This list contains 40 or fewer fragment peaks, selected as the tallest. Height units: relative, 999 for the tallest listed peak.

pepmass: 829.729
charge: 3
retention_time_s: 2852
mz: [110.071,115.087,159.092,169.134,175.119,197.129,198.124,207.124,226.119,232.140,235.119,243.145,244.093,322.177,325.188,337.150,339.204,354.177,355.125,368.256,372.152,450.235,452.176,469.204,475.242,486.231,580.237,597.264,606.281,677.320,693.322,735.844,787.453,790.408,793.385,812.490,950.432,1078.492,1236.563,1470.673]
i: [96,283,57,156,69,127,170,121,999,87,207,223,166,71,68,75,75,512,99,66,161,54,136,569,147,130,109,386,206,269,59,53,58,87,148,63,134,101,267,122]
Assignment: [Gln->pyro-Glu]-QLPQQDQPVPHGTQC[Carbamidomethyl]LAMGWGR, probability 0.99
Formula: C107H163N33O32S2 | Calculated mass: 2486.1583 Da | Backbone bonds with an ion: 13 of 21 | Protein match: Myeloblastin (PRTN3, P24158) | Precursor neutral mass: 2486.165 Da | Order not shown by the fragments: Q1-P3, Q5-D6, Q7-V9, P10-H11, G12-T13, G19-W20
Fragment matches:
110.07	imm. H
159.09	imm. W
175.12	y1
197.13	a2
232.14	y2
322.18	b3
325.19	internal QPV
339.20	internal LPQ
354.18	internal PQQ
372.15	internal QQD
450.24	b4
469.20	internal PQQD
475.24	y4
597.26	internal PQQDQ
606.28	y5
677.32	y6
693.32	b6
735.84	y13 2+
790.41	y7
950.43	y8
1078.49	y9
1236.56	y11
1470.67	y13

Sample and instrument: The biological material was derived from Homo sapiens. These are HCD spectra.